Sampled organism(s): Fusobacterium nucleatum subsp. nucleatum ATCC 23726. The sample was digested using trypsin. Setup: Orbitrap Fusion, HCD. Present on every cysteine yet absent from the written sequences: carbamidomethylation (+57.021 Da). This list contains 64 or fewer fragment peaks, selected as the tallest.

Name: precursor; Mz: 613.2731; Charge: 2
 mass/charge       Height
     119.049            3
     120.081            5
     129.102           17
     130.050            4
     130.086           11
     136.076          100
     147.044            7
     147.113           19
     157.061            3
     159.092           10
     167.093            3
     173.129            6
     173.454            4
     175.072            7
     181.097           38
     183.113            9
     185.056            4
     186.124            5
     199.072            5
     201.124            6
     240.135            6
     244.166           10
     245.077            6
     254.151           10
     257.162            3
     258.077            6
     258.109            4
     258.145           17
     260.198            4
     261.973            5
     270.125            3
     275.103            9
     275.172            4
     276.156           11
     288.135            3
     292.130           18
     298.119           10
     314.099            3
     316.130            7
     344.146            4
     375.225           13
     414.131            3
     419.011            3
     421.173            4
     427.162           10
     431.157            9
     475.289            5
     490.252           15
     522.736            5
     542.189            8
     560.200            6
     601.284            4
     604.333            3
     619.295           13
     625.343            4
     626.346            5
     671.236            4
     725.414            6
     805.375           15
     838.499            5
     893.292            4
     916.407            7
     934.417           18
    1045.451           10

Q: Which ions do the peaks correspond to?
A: {"147.113": "y1", "276.156": "y2", "375.225": "y3", "490.252": "y4", "619.295": "y5", "805.375": "y6", "934.417": "y7", "292.130": "b2", "421.173": "b3", "129.102": "y1-H2O", "130.086": "y1-NH3", "258.145": "y2-H2O", "601.284": "y5-H2O", "916.407": "y7-H2O", "1045.451": "y8-NH3", "522.736": "y8-H2O^2", "275.103": "b2-NH3", "245.077": "int ED", "258.109": "int QE", "288.135": "int EW-CO", "298.119": "int EW-H2O", "316.130": "int EW", "344.146": "int EDV", "431.157": "int WED", "560.200": "int EWED", "136.076": "Imm-Y", "159.092": "Imm-W"}

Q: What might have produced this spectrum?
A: YQEWEDVEK
Confidence: 99%

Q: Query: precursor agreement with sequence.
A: Theoretical m/z = 613.2722, thus error = +1.4 ppm.

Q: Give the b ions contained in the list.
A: b2 and b3.

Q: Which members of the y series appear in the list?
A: y1, y2, y3, y4, y5, y6 and y7.